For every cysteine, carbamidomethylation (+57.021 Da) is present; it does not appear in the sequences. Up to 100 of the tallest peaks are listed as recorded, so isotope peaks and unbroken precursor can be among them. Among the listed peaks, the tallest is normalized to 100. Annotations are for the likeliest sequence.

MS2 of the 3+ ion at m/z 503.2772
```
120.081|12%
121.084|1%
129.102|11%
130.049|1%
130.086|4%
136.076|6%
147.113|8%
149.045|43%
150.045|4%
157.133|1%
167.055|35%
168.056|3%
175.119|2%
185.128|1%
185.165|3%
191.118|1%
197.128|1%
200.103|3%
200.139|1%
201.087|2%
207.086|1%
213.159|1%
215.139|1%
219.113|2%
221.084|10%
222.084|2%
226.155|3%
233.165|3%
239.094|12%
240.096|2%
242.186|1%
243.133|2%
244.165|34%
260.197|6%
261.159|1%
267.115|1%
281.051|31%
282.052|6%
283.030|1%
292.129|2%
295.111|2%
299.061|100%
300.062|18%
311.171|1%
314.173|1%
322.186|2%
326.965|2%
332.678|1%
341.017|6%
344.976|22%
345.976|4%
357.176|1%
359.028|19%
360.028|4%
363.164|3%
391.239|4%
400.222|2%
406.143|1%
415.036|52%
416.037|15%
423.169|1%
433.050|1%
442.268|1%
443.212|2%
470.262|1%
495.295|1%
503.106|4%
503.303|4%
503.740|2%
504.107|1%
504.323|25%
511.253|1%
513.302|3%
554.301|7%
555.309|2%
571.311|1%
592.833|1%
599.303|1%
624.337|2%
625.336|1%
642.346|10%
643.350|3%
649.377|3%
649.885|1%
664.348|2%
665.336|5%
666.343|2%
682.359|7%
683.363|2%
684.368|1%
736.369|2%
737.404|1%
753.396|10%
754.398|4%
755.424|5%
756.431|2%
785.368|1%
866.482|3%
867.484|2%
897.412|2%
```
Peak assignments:
mz,ion
129.102,y_1-H2O
642.346,b_6
753.396,y_6
147.113,y_1
554.301,y_4
682.359,y_5
260.197,y_2
136.076,imm Y
665.336,y_5-NH3
755.424,b_7
754.398,y_6+i
130.086,y_1-NH3
391.239,y_3
866.482,y_7
513.302,b_5
643.350,b_6+i
666.343,y_5-NH3+i
400.222,b_4
624.337,b_6-H2O
683.363,y_5+i
555.309,y_4+i
867.484,y_7+i
756.431,b_7+i
736.369,y_6-NH3
200.139,b_2
684.368,y_5+2i
625.336,b_6-H2O+i
242.186,y_2-H2O
495.295,b_5-H2O
Putative peptide: AKAELELAQYMLK - 99%
PTMs: none; Formula: C68H114N16O20S; Calculated mass: 1506.8116 Da; Share of listed intensity explained: 18%; Precursor neutral mass: 1506.810 Da

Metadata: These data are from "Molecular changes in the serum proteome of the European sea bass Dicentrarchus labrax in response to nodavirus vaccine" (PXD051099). Sample origin: Dicentrarchus labrax. Sample conditions: material: blood serum. Cleavage enzyme: trypsin. Data acquired on Orbitrap Exploris 480.